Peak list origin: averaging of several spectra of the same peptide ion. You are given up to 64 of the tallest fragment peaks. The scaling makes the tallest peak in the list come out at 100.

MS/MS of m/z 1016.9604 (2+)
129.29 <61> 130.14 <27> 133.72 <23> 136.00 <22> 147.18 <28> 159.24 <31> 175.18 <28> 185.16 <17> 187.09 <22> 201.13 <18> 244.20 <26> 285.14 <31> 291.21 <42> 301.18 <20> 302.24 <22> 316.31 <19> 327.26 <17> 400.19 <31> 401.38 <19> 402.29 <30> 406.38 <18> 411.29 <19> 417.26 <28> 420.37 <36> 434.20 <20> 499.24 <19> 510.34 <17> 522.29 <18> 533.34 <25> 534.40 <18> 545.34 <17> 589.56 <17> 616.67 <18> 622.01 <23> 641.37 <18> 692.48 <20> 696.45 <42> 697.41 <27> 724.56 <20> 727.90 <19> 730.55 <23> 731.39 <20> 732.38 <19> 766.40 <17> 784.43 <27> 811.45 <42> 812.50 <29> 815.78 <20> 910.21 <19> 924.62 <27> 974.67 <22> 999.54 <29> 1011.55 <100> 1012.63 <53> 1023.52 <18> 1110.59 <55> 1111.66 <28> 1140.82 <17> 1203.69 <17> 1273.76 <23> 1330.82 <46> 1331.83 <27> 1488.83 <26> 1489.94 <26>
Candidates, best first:
* WDDQGTGYVSIDYIEGSK: 99%
Mods: none
Elemental formula: C90H129N21O33
Theoretical neutral mass: 2031.9062 Da
Residues the ladder does not order: W1-D2, G5-T6, G16-S17
Fragment assignments:
129.29 <61>[y1-H2O] 130.14 <27>[n/a] 133.72 <23>[n/a] 136.00 <22>[n/a] 147.18 <28>[y1] 159.24 <31>[n/a] 175.18 <28>[n/a] 185.16 <17>[n/a] 187.09 <22>[n/a] 201.13 <18>[n/a] 244.20 <26>[n/a] 285.14 <31>[n/a] 291.21 <42>[y3] 301.18 <20>[n/a] 302.24 <22>[b2] 316.31 <19>[n/a] 327.26 <17>[n/a] 400.19 <31>[n/a] 401.38 <19>[n/a] 402.29 <30>[y4-H2O] 406.38 <18>[n/a] 411.29 <19>[n/a] 417.26 <28>[b3] 420.37 <36>[y4] 434.20 <20>[n/a] 499.24 <19>[n/a] 510.34 <17>[n/a] 522.29 <18>[n/a] 533.34 <25>[y5] 534.40 <18>[n/a] 545.34 <17>[b4] 589.56 <17>[n/a] 616.67 <18>[n/a] 622.01 <23>[n/a] 641.37 <18>[n/a] 692.48 <20>[n/a] 696.45 <42>[y6] 697.41 <27>[n/a] 724.56 <20>[n/a] 727.90 <19>[n/a] 730.55 <23>[n/a] 731.39 <20>[n/a] 732.38 <19>[n/a] 766.40 <17>[n/a] 784.43 <27>[n/a] 811.45 <42>[y7] 812.50 <29>[n/a] 815.78 <20>[n/a] 910.21 <19>[n/a] 924.62 <27>[y8] 974.67 <22>[n/a] 999.54 <29>[n/a] 1011.55 <100>[y9] 1012.63 <53>[y9 isotope] 1023.52 <18>[n/a] 1110.59 <55>[y10] 1111.66 <28>[y10 isotope] 1140.82 <17>[n/a] 1203.69 <17>[n/a] 1273.76 <23>[y11] 1330.82 <46>[y12] 1331.83 <27>[y12 isotope] 1488.83 <26>[y14] 1489.94 <26>[y14 isotope]

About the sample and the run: The origin of the sample is Zea mays. Fragmentation method: HCD. The fragment scans are low resolution (about ±0.5 m/z).